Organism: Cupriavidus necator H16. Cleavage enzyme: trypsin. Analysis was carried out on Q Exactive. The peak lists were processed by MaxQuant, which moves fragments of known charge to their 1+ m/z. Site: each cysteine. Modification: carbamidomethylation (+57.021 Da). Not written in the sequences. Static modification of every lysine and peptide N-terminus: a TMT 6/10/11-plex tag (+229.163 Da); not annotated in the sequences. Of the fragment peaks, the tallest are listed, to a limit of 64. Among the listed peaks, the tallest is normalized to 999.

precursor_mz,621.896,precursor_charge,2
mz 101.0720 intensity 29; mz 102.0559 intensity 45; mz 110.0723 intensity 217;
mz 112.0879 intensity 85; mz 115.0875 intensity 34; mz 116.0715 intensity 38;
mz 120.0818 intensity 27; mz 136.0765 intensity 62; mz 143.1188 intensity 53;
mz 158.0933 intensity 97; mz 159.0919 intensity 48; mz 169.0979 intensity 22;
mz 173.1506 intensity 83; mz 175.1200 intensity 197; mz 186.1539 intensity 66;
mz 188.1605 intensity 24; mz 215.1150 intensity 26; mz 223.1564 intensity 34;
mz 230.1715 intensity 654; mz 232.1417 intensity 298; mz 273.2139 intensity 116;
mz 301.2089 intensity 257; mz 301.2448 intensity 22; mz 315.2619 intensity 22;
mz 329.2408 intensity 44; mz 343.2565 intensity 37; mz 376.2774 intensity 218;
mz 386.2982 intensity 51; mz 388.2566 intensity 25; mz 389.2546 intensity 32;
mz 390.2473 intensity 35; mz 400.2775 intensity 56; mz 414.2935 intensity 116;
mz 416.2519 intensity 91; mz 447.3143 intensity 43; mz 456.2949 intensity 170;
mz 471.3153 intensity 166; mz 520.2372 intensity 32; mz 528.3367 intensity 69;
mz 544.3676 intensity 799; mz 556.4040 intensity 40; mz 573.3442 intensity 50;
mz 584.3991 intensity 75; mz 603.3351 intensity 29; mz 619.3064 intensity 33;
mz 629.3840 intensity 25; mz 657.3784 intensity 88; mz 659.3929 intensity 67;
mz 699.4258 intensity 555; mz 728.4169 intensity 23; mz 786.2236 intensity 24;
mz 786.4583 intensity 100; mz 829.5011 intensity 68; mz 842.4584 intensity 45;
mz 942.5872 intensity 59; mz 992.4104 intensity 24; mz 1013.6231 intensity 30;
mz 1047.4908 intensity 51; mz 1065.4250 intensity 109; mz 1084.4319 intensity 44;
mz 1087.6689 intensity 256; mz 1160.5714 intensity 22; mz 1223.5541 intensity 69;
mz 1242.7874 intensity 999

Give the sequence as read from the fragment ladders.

At charge 2+, a precursor m/z of 621.896 gives a neutral mass of 1241.777 Da.

y ladder from the C-terminus, baseline water + proton = 19.018:
y1 376.2774: +357.2596 = K(+229.16)
y2 447.3143: +71.0369 = A
y3 544.3676: +97.0533 = P
y4 659.3929: +115.0253 = D
y6 829.5011: +170.1082 = a gap, perhaps A + V, or G + L/I
y7 942.5872: +113.0861 = L/I
MH+ - last y ion: 300.20 = A with the terminal +229.16

b fragments, read from the N-terminus, starting with one proton (1.007):
b1 301.2089: +300.2016 = A with the terminal +229.16
b2 414.2935: +113.0846 = L/I
b3 471.3153: +57.0218 = G
b4 584.3991: +113.0838 = L/I
b5 699.4258: +115.0267 = D
Gap from the last b ion to MH+ - H2O: 525.35 = a gap that this step does not resolve

Assigned peptide ALGLDPAK, theoretical mass 1241.775 Da. The masses do not tell L from I, so that choice is not read from the ladders.

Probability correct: 99%
What each peak is: {"intact tag": 230.1715, "a1": 273.2139, "b1": 301.2089, "y1": 376.2774, "a2": 386.2982, "b2": 414.2935, "y2": 447.3143, "b3": 471.3153, "y3": 544.3676, "a4": 556.4040, "b4": 584.3991, "y4": 659.3929, "b5": 699.4258, "y6": 829.5011, "y7": 942.5872, "prec": 1242.7874}